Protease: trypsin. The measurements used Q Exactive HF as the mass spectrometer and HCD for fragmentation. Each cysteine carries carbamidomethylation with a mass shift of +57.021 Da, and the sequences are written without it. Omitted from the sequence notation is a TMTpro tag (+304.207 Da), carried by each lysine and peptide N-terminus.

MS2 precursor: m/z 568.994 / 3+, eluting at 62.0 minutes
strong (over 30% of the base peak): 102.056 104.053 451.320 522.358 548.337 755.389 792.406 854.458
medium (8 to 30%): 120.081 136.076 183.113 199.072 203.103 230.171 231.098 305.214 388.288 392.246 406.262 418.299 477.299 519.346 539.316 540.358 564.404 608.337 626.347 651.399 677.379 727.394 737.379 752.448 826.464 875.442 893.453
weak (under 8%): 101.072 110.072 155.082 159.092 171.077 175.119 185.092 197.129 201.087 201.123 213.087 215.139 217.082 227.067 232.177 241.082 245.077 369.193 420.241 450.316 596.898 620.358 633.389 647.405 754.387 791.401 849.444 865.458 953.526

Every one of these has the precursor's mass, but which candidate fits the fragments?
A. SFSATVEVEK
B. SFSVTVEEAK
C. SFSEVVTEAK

C = SFSEVVTEAK. Series b and y, matched ions: 4 for A, 7 for B and 10 for C.

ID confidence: 99%
Assignments: imm E = 102.06, imm F = 120.08, tag ion = 305.21, b1+ = 392.25, y1+ = 451.32, y2+ = 522.36, b2+ = 539.32, b3-H2O+ = 608.34, b3+ = 626.35, y3-H2O+ = 633.39, y3+ = 651.40, a4+ = 727.39, b4-H2O+ = 737.38, y4+ = 752.45, b4+ = 755.39, a5+ = 826.46, b5+ = 854.46, b6+ = 953.53